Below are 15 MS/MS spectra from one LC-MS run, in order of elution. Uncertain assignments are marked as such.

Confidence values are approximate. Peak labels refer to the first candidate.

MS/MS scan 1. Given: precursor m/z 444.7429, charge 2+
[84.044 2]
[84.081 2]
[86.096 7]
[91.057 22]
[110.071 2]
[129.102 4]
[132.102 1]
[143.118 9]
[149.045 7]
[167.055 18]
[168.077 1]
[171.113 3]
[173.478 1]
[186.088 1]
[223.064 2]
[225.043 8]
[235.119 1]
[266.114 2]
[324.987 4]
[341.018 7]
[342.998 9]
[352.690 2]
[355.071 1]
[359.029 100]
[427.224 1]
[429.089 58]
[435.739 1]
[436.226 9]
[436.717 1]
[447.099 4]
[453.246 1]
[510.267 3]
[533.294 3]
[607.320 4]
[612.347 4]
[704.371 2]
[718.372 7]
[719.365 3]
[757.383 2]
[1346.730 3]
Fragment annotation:
  84.04 immonium Q-NH3
  84.08 immonium K-NH3
  86.10 immonium L/I
  132.10 y1
  143.12 a2
  171.11 b2
  435.74 prec-H2O++
  436.23 prec-NH3++
  533.29 y5
  718.37 y7
  757.38 b8
Candidates, best first: {"GLGQDGKTL": "90%"}
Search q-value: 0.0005
Protein's organism: Homo sapiens

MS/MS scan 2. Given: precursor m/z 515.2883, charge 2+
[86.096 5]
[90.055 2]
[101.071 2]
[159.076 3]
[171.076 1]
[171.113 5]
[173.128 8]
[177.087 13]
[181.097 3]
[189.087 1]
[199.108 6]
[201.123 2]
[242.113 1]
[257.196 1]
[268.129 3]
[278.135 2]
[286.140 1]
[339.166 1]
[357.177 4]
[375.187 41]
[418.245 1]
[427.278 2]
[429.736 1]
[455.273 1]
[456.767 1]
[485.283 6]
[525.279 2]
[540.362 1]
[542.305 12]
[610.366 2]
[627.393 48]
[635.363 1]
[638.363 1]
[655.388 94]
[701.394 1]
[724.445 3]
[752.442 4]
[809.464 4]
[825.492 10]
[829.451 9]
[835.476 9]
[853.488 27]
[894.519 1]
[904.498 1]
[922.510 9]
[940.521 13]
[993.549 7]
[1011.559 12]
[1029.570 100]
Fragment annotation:
  86.10 immonium L/I
  90.06 y1
  101.07 immonium Q
  159.08 y2-H2O
  171.08 internal-TS-H2O
  171.11 internal-GI
  173.13 a2
  177.09 y2
  181.10 internal-PT-H2O
  189.09 internal-TS
  199.11 internal-PT
  201.12 b2
  268.13 internal-PTS-H2O
  278.14 y3
  286.14 internal-PTS
  357.18 y4-H2O
  375.19 y4
  418.25 b8-H2O++
  455.27 internal-LQRG
  485.28 b4
  525.28 b5-NH3
  542.31 b5
  627.39 a6
  638.36 b6-NH3
  655.39 b6
  701.39 y7
  724.45 a7
  752.44 b7
  825.49 a8
  829.45 y8
  835.48 b8-H2O
  853.49 b8
  922.51 b9-H2O
  940.52 b9
  1029.57 prec
Candidates, best first: {"SLQRGIPTSA": "99%"}
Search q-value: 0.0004
Protein's organism: Homo sapiens

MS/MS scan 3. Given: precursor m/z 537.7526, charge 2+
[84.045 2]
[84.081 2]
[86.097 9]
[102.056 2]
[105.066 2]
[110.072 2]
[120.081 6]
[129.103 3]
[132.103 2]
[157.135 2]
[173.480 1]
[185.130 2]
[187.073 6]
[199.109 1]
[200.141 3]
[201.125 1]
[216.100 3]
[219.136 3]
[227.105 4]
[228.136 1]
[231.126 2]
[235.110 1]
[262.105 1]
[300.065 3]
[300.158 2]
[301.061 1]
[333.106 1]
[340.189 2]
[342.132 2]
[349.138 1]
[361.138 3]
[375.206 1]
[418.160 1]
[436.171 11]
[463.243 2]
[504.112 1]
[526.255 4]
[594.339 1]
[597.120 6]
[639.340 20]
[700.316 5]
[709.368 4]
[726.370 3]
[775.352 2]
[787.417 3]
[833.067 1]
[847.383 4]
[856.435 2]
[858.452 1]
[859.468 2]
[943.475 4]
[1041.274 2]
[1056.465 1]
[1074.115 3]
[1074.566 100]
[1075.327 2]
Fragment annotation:
  84.05 immonium E-H2O
  86.10 immonium L/I
  102.06 immonium E
  157.14 a2
  185.13 b2
  187.07 y2-H2O
  262.11 y3
  300.16 b3
  340.19 internal-PEI
  342.13 internal-DPE
  349.14 y4
  361.14 internal-SSGE
  418.16 y5-H2O
  436.17 y5
  526.26 b5
  639.34 b6
  726.37 b7
  775.35 y8
Candidates, best first: {"ALDPEISSGEG": "99%"}
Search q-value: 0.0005
Protein's organism: Homo sapiens
Probably mixed in: SQKHIDFSL (2+, m/z 537.78): y1 132.10, b2 216.10, y2 219.14, b5 594.34, b6 709.37, b7 856.44, y7 859.47, b8 943.48

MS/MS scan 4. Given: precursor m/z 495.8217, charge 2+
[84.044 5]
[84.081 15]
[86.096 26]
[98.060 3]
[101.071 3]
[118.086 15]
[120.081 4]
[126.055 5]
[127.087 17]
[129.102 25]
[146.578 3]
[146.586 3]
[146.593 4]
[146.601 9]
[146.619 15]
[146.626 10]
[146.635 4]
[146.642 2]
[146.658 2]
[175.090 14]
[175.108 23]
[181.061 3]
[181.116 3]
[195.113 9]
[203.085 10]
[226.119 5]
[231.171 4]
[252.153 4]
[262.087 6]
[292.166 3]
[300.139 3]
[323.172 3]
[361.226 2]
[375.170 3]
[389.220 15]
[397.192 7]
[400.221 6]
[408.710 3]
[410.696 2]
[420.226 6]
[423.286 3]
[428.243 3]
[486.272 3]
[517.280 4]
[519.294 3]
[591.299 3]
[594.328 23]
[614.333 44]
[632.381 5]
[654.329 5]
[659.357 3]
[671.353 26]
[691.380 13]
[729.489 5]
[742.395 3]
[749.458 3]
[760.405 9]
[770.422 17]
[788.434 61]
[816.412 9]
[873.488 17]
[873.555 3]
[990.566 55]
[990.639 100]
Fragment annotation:
  84.08 immonium K-NH3
  86.10 immonium L/I
  118.09 y1
  231.17 y2
  519.29 b5
  749.46 y7
  873.56 b8
  990.64 prec
Candidates, best first: {"KLYGGKLIV": "65%", "another sequence or form": "35%"}
Probably mixed in: AMPPPPPQGV (2+, m/z 495.76): y2 175.11, b2 203.09, b3 300.14, b4 397.19, y4 400.22, b6 591.30, y6 594.33, y7 691.38, y8 788.43, b8 816.41

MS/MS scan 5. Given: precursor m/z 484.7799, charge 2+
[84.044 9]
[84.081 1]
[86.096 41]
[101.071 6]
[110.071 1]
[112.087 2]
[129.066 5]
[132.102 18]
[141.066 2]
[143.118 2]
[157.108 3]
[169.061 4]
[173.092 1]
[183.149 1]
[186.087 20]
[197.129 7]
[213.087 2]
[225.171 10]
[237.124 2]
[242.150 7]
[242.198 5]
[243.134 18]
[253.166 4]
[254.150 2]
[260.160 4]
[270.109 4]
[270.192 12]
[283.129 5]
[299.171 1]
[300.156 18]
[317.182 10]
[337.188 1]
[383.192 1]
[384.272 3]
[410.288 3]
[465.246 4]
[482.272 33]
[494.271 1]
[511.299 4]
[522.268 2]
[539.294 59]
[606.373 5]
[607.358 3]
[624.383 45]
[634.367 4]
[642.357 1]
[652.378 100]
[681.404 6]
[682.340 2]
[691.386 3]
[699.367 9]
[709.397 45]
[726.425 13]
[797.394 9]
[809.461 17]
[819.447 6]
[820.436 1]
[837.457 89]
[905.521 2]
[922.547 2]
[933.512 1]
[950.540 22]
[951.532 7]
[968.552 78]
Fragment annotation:
  84.04 immonium Q-NH3
  86.10 immonium L/I
  101.07 immonium Q
  112.09 immonium R-NH3
  132.10 y1
  186.09 internal-GQ
  213.09 internal-PD
  242.15 y2-H2O
  242.20 a2
  243.13 y2-NH3
  253.17 b2-NH3
  260.16 y2
  270.11 internal-PDG
  270.19 b2
  299.17 y3-H2O
  300.16 y3-NH3
  317.18 y3
  383.19 internal-LPDG
  465.25 b4-NH3
  482.27 b4
  511.30 a5
  522.27 b5-NH3
  539.29 b5
  624.38 a6
  634.37 b6-H2O
  652.38 b6
  681.40 a7
  682.34 y7-NH3
  691.39 b7-H2O
  699.37 y7
  709.40 b7
  809.46 a8
  819.45 b8-H2O
  820.44 b8-NH3
  837.46 b8
  968.55 prec
Candidates, best first: {"RLPDGIGQL": "99%"}
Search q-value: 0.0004
Protein's organism: Homo sapiens

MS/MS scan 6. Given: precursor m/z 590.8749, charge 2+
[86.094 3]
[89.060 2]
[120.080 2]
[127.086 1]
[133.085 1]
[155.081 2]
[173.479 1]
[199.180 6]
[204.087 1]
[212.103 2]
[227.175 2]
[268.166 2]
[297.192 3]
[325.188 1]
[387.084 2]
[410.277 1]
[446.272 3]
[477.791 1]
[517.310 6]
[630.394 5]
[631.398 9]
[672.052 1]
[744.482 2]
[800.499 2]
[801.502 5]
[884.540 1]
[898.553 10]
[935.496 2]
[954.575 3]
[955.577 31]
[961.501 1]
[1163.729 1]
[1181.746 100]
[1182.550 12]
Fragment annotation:
  199.18 a2
  227.18 b2
  446.27 y4
  477.79 y10++
  517.31 y5
  630.39 y6
  800.50 y8
  954.58 y10
Candidates, best first: {"LLGPGLLATVRA": "90%"}
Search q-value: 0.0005
Protein's organism: Homo sapiens

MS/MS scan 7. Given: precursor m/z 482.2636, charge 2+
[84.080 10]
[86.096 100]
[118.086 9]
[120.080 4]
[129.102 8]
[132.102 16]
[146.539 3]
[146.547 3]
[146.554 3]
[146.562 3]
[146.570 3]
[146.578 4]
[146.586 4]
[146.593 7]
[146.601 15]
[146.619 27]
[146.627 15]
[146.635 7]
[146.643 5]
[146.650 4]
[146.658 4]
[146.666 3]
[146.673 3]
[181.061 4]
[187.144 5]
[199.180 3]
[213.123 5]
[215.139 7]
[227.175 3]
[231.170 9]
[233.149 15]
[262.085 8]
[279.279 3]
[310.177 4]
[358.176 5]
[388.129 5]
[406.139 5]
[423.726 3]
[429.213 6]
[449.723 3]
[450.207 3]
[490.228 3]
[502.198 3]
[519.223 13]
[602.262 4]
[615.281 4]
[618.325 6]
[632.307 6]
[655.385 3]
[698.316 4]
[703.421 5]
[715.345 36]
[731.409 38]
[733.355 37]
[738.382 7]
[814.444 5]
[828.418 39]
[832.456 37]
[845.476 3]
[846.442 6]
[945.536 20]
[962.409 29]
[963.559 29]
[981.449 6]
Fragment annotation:
  86.10 immonium L/I
  118.09 y1
  231.17 y2
  262.09 b2
  388.13 b4-H2O
  406.14 b4
  502.20 b5-NH3
  519.22 b5
  615.28 b6-NH3
  632.31 b6
  715.35 b7-H2O
  733.36 b7
  846.44 b8
Candidates, best first: {"NM(ox)SGLITIV": "99%"}
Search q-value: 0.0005
Protein's organism: Homo sapiens

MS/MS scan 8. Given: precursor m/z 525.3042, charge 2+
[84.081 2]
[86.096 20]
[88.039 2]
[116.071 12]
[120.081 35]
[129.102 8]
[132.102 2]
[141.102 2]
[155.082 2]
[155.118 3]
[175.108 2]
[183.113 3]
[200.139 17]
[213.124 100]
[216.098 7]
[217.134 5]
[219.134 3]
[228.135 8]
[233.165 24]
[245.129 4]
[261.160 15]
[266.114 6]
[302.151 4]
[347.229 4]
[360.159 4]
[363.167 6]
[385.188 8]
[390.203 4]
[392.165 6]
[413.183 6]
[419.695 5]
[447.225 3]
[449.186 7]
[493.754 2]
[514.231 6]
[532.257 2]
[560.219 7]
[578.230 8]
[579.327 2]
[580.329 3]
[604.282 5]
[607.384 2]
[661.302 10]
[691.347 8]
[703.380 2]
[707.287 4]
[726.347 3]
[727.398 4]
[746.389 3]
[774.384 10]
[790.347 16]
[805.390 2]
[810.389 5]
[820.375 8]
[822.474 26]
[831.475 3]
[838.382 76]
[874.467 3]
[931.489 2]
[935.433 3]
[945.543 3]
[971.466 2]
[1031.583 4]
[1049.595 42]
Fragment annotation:
  84.08 immonium K-NH3
  86.10 immonium L/I
  120.08 immonium F
  132.10 y1
  200.14 a2
  219.13 y2
  228.14 b2
  347.23 y3
  607.38 y5
  703.38 b6
  822.47 y7
  831.48 b7
  1049.60 prec
Candidates, best first: {"NISQFLKSL": "98%"}
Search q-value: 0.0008
Protein's organism: Homo sapiens
Probably mixed in: FLEGPFM(ox)PP (2+, m/z 525.75): y1 116.07, y2 213.12, b2 261.16, y3 360.16, b3 390.20, b4 447.23, y5 604.28, y6 661.30, b6 691.35, y7 790.35, b7 838.38, b8 935.43

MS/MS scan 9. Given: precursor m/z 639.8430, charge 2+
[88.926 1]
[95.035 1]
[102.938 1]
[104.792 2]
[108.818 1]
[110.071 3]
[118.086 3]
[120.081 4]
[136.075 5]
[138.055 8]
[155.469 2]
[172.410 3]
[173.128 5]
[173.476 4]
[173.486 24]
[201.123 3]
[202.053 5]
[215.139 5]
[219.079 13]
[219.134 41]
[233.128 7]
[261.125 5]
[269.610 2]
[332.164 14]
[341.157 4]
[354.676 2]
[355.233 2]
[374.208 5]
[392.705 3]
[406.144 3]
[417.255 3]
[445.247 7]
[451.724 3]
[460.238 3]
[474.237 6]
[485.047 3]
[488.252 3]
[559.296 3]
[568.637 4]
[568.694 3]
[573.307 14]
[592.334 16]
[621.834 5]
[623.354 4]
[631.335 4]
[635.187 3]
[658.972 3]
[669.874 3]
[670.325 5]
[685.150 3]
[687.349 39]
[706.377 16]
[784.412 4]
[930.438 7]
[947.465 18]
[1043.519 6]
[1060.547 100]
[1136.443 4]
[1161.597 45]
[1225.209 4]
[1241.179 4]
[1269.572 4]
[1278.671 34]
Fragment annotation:
  118.09 y1
  136.08 immonium Y
  201.12 y2-H2O
  215.14 internal-IT
  219.08 b2
  219.13 y2
  261.13 internal-M(ox)L
  332.16 b3
  355.23 internal-LLQ
  374.21 internal-M(ox)LL
  417.26 a4
  445.25 b4
  488.25 internal-NPYI
  573.31 b5
  592.33 y5
  623.35 b6-CH4SO
  631.34 prec-NH3++
  670.33 b6-NH3
  687.35 b6
  706.38 y6
  930.44 b8-NH3
  947.47 b8
  1043.52 b9-NH3
  1060.55 b9
  1161.60 b10
  1278.67 prec
Candidates, best first: {"AM(ox)LLQNPYITV": "99%"}
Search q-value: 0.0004
Protein's organism: Homo sapiens

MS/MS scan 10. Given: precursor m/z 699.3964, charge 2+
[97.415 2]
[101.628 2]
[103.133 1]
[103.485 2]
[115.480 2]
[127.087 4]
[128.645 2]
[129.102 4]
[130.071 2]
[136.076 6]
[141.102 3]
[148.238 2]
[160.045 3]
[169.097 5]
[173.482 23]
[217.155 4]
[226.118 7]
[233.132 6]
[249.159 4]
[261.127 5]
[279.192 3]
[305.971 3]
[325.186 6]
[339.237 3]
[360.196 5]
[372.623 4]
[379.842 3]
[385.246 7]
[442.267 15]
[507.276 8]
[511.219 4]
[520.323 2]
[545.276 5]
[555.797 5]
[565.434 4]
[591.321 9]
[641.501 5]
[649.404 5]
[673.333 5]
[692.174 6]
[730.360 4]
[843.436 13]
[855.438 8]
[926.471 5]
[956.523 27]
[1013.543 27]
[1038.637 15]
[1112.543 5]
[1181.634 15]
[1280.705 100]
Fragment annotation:
  141.10 internal-PA-CO
  169.10 internal-PA
  217.16 y2
  226.12 internal-GPA
  233.13 a2
  261.13 b2
  325.19 internal-GPAV
  360.20 b3
  385.25 y4
  442.27 y5
  545.28 b5
  673.33 b7
  730.36 b8
  843.44 b9
  956.52 b10
  1013.54 b11
  1181.63 b13
  1280.71 b14
Candidates, best first: {"M(ox)LVGQGAGLLGPAVV": "99%"}
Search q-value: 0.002
Protein's organism: Homo sapiens

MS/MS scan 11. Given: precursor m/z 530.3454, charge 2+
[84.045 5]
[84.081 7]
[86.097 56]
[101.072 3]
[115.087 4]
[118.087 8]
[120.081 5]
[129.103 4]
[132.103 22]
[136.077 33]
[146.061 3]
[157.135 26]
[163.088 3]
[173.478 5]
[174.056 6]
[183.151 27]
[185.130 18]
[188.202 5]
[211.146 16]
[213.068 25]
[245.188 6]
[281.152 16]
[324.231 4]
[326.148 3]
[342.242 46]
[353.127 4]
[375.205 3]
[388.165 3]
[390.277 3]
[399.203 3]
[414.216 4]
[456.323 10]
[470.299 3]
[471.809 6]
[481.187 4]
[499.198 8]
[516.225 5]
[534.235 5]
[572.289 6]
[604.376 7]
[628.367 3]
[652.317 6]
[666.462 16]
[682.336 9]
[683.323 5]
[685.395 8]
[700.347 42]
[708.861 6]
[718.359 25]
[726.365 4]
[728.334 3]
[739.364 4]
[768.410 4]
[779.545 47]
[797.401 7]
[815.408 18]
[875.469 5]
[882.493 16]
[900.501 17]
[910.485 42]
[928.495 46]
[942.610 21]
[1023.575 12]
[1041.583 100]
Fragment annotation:
  84.08 immonium K-NH3
  86.10 immonium L/I
  118.09 y1
  136.08 immonium Y
  281.15 y2
  324.23 internal-IPI
  390.28 b7++
  456.32 b4
  471.81 b8++
  604.38 y5
  666.46 b6
  779.55 b7
  942.61 b8
Candidates, best first: {"KLTIPILYV": "95%"}
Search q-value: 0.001
Protein's organism: Homo sapiens

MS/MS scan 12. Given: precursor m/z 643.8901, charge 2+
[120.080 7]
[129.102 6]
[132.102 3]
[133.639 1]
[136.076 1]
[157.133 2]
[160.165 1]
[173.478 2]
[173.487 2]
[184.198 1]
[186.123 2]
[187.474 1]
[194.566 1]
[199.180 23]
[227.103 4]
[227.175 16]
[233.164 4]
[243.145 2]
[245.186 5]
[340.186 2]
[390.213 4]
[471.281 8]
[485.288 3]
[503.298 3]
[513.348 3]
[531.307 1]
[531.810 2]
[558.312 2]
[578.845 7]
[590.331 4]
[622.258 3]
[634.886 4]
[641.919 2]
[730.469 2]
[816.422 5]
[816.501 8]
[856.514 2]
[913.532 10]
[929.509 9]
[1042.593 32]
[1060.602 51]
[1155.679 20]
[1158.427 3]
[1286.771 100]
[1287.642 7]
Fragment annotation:
  120.08 immonium F
  132.10 y1
  186.12 internal-GK
  199.18 a2
  227.10 internal-PE
  227.18 b2
  243.15 internal-GGK
  245.19 y2
  340.19 internal-PEL
  390.21 internal-FGGK
  471.28 y4
  558.31 y5
  634.89 prec-H2O++
  816.50 b8
  856.51 y8
  1042.59 b10
  1060.60 y10
  1155.68 b11
  1286.77 prec
Candidates, best first: {"LLFGGKLSPELL": "99%"}
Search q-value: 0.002
Protein's organism: Homo sapiens

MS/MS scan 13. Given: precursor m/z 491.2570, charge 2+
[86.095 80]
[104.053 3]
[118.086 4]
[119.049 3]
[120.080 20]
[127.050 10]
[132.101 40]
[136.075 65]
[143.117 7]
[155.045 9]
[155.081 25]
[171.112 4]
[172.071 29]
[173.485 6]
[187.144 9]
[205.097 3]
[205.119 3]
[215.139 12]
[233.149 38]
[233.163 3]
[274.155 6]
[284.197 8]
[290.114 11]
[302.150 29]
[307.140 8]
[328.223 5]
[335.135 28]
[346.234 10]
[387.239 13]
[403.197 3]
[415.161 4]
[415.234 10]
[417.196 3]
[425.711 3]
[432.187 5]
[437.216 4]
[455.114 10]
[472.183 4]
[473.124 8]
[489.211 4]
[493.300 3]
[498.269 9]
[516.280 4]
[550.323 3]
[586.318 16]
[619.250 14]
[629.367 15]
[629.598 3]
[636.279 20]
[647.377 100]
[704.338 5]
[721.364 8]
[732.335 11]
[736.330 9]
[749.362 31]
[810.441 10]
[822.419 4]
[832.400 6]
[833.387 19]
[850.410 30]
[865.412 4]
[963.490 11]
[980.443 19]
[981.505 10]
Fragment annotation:
  86.10 immonium L/I
  120.08 immonium F
  132.10 y1
  136.08 immonium Y
  155.05 b2-NH3
  155.08 internal-PG
  172.07 b2
  205.10 internal-GF
  215.14 y2-H2O
  233.15 y2
  302.15 internal-PGF
  307.14 a3
  328.22 y3-H2O
  335.14 b3
  346.23 y3
  415.16 b4-NH3
  415.23 internal-PGFL
  432.19 b4
  472.18 b5-NH3
  489.21 b5
  493.30 y4
  516.28 internal-PGFLT
  550.32 y5
  619.25 b6-NH3
  629.37 y6-H2O
  636.28 b6
  647.38 y6
  721.36 a7
  732.34 b7-NH3
  749.36 b7
  810.44 y7
  822.42 a8
  832.40 b8-H2O
  833.39 b8-NH3
  850.41 b8
  981.51 prec
Candidates, best first: {"GNYPGFLTI": "99%"}
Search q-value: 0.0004
Protein's organism: Homo sapiens

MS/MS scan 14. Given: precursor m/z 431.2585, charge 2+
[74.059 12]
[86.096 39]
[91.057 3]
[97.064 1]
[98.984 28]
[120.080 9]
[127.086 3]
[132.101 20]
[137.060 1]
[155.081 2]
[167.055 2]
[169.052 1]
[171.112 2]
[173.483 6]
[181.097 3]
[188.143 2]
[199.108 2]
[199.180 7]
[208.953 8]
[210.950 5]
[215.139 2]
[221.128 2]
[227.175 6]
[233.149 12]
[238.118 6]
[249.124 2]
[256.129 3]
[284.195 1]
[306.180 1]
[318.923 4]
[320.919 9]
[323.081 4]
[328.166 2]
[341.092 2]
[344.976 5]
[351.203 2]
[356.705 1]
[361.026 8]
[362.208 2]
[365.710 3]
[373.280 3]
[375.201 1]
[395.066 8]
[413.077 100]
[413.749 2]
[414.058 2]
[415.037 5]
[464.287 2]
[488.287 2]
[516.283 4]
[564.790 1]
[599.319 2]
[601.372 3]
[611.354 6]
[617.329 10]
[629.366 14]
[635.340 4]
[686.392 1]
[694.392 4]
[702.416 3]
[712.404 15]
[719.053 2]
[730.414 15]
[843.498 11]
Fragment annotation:
  74.06 immonium T
  86.10 immonium L/I
  120.08 immonium F
  132.10 y1
  199.18 a2
  215.14 y2-H2O
  227.18 b2
  233.15 y2
  238.12 internal-GPT-H2O
  256.13 internal-GPT
  284.20 b3
  362.21 y3-H2O
  464.29 b5-H2O
  601.37 a6
  611.35 b6-H2O
  617.33 y6-H2O
  629.37 b6
  635.34 y6
  702.42 a7
  712.40 b7-H2O
  730.41 b7
Candidates, best first: {"ILGPTFTL": "90%"}
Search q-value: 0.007
Protein's organism: Homo sapiens

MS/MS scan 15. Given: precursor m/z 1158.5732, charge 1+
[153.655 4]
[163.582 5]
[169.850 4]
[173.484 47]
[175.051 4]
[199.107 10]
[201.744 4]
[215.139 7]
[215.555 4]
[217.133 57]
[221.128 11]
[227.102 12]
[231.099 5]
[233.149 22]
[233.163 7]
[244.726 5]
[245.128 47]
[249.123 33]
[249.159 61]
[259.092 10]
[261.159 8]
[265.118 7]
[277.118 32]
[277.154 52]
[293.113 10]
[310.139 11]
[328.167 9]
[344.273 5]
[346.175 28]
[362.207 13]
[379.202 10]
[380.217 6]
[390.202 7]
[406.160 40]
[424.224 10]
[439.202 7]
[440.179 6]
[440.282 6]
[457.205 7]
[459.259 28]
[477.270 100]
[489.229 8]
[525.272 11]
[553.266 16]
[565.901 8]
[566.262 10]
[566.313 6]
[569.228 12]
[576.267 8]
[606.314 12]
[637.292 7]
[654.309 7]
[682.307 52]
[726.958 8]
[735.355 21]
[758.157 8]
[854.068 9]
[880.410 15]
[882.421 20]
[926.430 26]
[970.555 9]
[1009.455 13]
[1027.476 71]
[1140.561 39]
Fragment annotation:
  199.11 internal-EP-CO
  215.14 y2-H2O
  217.13 internal-PF-CO
  221.13 internal-FT-CO
  227.10 internal-EP
  231.10 internal-EE-CO
  233.15 y2
  233.16 internal-IF-CO
  245.13 internal-PF
  249.12 internal-FT
  249.16 a2
  259.09 internal-EE
  261.16 internal-IF
  277.12 internal-FE
  277.15 b2
  328.17 internal-PFT-H2O
  346.18 internal-PFT
  362.21 y3-H2O
  380.22 y3
  390.20 internal-IFE
  406.16 internal-FEE
  424.22 b3
  459.26 y4-H2O
  477.27 y4
  525.27 a4
  553.27 b4
  606.31 y5
  654.31 a5
  682.31 b5
  735.36 y6
  882.42 y7
  926.43 b7
  1009.46 b8-H2O
  1027.48 b8
  1140.56 prec-H2O
Candidates, best first: {"YIFEEPFTI": "99%"}
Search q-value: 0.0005
Protein's organism: Homo sapiens

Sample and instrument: Sample: Homo sapiens. Sample details: run type: fraction series; strain: SK-N-MC expressing HLA-A*02:01; material: cells; health: Ewing sarcoma; treatment: untreated; extract: HLA class I peptides (bb7.2 immunoprecipitation); fraction: 2. The analysis was done without digesting the sample with a protease. Tandem mass spectra were obtained on Orbitrap Fusion.